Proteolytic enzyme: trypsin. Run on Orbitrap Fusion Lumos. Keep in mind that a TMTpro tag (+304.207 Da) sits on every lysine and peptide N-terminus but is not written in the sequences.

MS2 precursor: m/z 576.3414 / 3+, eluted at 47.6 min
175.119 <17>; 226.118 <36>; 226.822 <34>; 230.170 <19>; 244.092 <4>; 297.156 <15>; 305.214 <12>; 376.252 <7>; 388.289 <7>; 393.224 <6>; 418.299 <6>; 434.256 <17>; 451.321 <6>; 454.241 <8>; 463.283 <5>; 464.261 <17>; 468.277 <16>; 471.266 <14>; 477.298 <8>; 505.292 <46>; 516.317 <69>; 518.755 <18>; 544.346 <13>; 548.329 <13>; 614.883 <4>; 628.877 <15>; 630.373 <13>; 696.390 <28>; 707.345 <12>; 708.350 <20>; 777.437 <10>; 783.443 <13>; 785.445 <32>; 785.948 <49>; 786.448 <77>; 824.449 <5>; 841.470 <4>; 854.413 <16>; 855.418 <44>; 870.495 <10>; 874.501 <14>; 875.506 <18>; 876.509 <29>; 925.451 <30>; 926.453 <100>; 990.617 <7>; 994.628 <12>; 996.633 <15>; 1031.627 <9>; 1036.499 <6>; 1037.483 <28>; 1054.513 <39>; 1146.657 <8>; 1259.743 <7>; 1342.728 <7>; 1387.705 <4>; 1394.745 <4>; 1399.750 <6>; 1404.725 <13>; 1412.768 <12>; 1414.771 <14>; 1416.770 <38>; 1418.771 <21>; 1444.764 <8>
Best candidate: YLN(+0.98)GAKPAGAR 99%
PTMs: deamidation on N3 | Molecular formula: C65[13C]14H129N17[15N]4O21 | Monoisotopic mass: 1726.0023 Da | Mass error: +0.0 ppm | Matched intensity: 18% | Bonds covered: 6 of 10 | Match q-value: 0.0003
Assignments: y1 +R at 175.119 | y5 at 471.266 | y8 +GAK at 1031.627 | y8^2 at 516.317 | y9 +N(+0.98) at 1146.657 | y10 +L at 1259.743 | y10^2 at 630.373 | b1 +Y at 468.277 | b3 +LN(+0.98) at 696.390 | b5 +GA at 824.449 | b6^2 +K at 628.877 | y5-NH3 at 454.241 | intact tag at 305.214